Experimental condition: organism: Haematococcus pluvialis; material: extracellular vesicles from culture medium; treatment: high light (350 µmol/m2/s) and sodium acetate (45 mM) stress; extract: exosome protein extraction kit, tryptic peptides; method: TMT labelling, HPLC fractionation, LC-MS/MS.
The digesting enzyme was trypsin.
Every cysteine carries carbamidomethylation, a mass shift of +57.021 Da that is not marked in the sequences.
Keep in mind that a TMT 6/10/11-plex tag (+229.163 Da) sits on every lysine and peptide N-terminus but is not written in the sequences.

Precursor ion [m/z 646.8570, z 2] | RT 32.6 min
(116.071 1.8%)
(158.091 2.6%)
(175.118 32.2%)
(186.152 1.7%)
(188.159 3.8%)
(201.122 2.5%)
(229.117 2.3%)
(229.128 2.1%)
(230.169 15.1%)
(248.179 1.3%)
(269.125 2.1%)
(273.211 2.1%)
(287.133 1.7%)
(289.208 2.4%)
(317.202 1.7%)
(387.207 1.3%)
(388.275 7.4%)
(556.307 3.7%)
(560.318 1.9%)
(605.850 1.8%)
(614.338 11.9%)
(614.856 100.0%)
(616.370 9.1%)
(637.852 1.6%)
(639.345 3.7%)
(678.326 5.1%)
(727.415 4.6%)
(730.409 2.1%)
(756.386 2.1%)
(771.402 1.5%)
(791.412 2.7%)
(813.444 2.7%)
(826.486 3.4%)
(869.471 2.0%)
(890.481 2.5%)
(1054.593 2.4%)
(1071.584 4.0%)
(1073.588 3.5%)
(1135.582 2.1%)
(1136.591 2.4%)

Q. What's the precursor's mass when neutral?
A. The expression (m/z − 1.00728) × 2 evaluates to 1291.699 Da.

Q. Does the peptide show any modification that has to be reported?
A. Yes, namely oxidation on M3.

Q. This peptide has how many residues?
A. 9 residues long.

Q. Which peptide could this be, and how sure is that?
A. SVM(+15.99)DLVVER
Conf.: 0.99

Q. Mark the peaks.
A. 158.091 y1-NH3 | 175.118 y1 | 230.169 whole tag | 287.133 y2-NH3 | 289.208 a1 | 317.202 b1 | 388.275 a2 | 614.856 precursor-CH4SO^2 | 637.852 precursor-H2O^2 | 678.326 b4 | 727.415 b5-CH4SO | 730.409 y6 | 791.412 b5 | 813.444 y7-CH4SO | 826.486 b6-CH4SO | 890.481 b6 | 1054.593 b8-CH4SO

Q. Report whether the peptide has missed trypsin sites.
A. The peptide contains none.

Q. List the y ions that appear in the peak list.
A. y1 and y6.

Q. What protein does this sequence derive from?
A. PAS domain-containing protein (HaLaN_02288, A0A699YWP5, Haematococcus lacustris), residues 674 to 682 (other genes whose proteins hold it: 1).

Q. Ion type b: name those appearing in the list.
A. b1, b4, b5 and b6.